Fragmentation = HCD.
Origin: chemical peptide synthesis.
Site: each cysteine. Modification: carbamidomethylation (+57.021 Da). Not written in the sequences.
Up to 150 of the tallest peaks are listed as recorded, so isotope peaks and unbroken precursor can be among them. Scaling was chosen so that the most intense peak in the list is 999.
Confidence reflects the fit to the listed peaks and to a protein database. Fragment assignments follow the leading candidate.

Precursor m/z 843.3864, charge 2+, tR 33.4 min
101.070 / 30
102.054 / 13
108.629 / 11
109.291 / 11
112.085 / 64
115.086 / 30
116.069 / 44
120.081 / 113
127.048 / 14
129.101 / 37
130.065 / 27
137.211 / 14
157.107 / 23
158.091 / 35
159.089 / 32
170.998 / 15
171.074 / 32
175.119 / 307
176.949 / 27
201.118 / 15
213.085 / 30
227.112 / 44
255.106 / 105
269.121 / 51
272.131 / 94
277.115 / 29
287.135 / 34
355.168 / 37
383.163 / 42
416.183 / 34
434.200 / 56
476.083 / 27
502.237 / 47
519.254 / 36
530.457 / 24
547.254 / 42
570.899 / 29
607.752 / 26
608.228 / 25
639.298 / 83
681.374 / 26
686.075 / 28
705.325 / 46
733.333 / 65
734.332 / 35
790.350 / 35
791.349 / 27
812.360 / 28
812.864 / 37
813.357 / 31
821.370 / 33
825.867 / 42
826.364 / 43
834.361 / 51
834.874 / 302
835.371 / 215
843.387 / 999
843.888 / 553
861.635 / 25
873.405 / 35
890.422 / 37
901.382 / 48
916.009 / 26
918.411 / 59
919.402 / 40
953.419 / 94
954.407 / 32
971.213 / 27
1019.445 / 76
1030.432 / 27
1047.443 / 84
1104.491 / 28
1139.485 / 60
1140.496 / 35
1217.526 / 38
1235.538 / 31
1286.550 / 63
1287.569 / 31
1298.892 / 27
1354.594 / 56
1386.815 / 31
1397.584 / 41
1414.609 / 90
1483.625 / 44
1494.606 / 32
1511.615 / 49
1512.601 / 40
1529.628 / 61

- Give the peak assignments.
  175.119 y1+ +R | 639.298 y5+ | 953.419 y8+ +GQE | 1139.485 y9+ +W | 1286.550 y10+ +F | 1414.609 y11+ +Q | 1529.628 y12+ +D | 272.131 b2+ +RD | 547.254 b4+ +QF | 733.333 b5+ +W | 790.350 b6+ +G | 918.411 b7+ +Q | 1047.443 b8+ +E | 1235.538 b10+ +TS | 1511.615 b12+ +FE | 157.107 y1-H2O+ | 158.091 y1-NH3+ | 287.135 y2-NH3+ | 434.200 y3-NH3+ | 1397.584 y11-NH3+ | 255.106 b2-NH3+ | 383.163 b3-NH3+ | 901.382 b7-NH3+ | 1030.432 b8-NH3+ | 1217.526 b10-H2O+ | 1494.606 b12-NH3+ | 834.361 precursor-H2O++ | 834.874 precursor-NH3++ | 277.115 FE internal | 101.070 imm. Q | 102.054 imm. E | 112.085 imm. R-NH3 | 120.081 imm. F | 159.089 imm. W | 734.332 b5+ iso1 | 791.349 b6+ iso1 | 835.371 precursor-NH3++ iso1 | 1140.496 y9+ iso1

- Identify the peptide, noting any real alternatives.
  RDQFWGQETSFER
Estimated confidence: 99%

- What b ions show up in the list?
  b2, b4, b5, b6, b7, b8, b10 and b12.

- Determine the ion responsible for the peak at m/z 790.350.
  m/z 790.350 is due to b6+, that is, the first 6 residues (RDQFWG), charge 1+.

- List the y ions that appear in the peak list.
  y1, y5, y8, y9, y10, y11 and y12.